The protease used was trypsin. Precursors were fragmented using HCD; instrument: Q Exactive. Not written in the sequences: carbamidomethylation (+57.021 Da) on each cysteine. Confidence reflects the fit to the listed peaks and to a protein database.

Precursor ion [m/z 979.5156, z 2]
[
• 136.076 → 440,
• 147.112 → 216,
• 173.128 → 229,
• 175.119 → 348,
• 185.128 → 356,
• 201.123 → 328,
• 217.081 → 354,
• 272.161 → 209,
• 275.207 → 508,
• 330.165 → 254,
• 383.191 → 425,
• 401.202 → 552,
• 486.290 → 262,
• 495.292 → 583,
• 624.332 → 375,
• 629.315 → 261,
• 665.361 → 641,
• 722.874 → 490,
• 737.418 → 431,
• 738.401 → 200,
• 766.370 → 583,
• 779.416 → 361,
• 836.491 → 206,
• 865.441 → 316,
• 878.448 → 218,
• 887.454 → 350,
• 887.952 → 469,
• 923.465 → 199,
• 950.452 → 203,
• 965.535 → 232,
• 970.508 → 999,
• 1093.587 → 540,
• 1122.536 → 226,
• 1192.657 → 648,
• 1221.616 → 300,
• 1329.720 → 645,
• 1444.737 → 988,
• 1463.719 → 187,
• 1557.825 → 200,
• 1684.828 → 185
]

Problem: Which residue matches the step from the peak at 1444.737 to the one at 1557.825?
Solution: The two peaks differ by 113.088; this matches leucine or isoleucine (L/I), residue mass 113.084.

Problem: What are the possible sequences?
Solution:
* LASELDHVQEVLEGYKK - very high

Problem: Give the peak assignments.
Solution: 147.112 (y1), 275.207 (y2), 495.292 (y4), 624.332 (y5), 737.418 (y6), 836.491 (y7), 965.535 (y8), 1093.587 (y9), 1192.657 (y10), 1329.720 (y11), 665.361 (y11++), 1444.737 (y12), 722.874 (y12++), 1557.825 (y13), 779.416 (y13++), 887.454 (y15++), 185.128 (b2), 272.161 (b3), 401.202 (b4), 629.315 (b6), 766.370 (b7), 865.441 (b8), 1122.536 (b10), 1221.616 (b11), 878.448 (y15-H2O++), 383.191 (b4-H2O), 970.508 (p-H2O++), 217.081 (internal SE), 330.165 (internal SEL), 136.076 (immonium Y), 887.952 (y15++ isotope)

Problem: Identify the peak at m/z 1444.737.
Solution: The peak at m/z 1444.737 belongs to y12, i.e. the last 12 residues (DHVQEVLEGYKK), charge 1+.

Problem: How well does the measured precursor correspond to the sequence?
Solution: From the calculated m/z, 979.5151, an error of +0.5 ppm follows.

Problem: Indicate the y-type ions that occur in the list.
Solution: y1, y2, y4, y5, y6, y7, y8, y9, y10, y11, y12, y13 and y15.